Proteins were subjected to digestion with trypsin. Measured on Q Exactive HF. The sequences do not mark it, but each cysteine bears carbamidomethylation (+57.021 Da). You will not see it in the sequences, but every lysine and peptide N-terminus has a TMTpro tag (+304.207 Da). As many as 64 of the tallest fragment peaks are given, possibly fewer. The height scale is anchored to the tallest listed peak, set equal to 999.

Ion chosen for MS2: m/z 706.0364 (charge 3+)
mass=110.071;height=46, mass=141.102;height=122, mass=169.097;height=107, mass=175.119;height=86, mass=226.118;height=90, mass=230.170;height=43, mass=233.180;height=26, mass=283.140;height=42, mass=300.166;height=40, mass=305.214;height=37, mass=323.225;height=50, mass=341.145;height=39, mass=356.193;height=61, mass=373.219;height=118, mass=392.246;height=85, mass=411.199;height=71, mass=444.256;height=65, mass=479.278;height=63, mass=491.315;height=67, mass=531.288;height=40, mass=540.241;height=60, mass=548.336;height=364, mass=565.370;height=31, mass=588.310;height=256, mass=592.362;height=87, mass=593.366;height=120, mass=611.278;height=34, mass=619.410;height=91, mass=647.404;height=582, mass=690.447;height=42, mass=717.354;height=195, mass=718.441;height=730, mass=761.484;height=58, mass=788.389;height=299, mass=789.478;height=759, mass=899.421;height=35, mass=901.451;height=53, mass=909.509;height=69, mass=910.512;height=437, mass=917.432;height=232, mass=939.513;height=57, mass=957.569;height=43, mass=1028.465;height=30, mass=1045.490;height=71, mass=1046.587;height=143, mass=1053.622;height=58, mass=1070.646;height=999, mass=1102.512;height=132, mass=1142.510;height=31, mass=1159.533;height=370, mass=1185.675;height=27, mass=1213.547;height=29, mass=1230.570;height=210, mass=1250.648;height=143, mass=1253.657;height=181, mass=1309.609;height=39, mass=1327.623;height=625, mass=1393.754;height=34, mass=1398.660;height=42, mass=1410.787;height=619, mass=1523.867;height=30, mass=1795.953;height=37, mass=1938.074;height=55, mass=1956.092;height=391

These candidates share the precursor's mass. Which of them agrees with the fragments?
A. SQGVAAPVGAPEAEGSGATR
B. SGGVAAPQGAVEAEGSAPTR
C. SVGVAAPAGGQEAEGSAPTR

The answer is SVGVAAPAGGQEAEGSAPTR, option C. Matched b and y ions: 4 for A, 9 for B and 21 for C.

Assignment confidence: 99%
Peak assignments: 141.10 is internal AP-CO, 169.10 is internal AP, 175.12 is y1, 226.12 is internal PAG, 283.14 is internal PAGG, 305.21 is cleaved tag, 356.19 is y3-NH3, 373.22 is y3, 392.25 is b1, 411.20 is internal PAGGQ, 444.26 is y4, 491.32 is b2, 531.29 is y5, 540.24 is internal PAGGQE, 548.34 is b3, 588.31 is y6, 619.41 is a4, 647.40 is b4, 690.45 is a5, 717.35 is y7, 718.44 is b5, 761.48 is a6, 788.39 is y8, 789.48 is b6, 899.42 is y9-H2O, 917.43 is y9, 957.57 is b8, 1028.47 is y10-NH3, 1045.49 is y10, 1102.51 is y11, 1142.51 is y12-NH3, 1159.53 is y12, 1213.55 is y13-NH3, 1230.57 is y13, 1309.61 is y14-H2O, 1327.62 is y14, 1398.66 is y15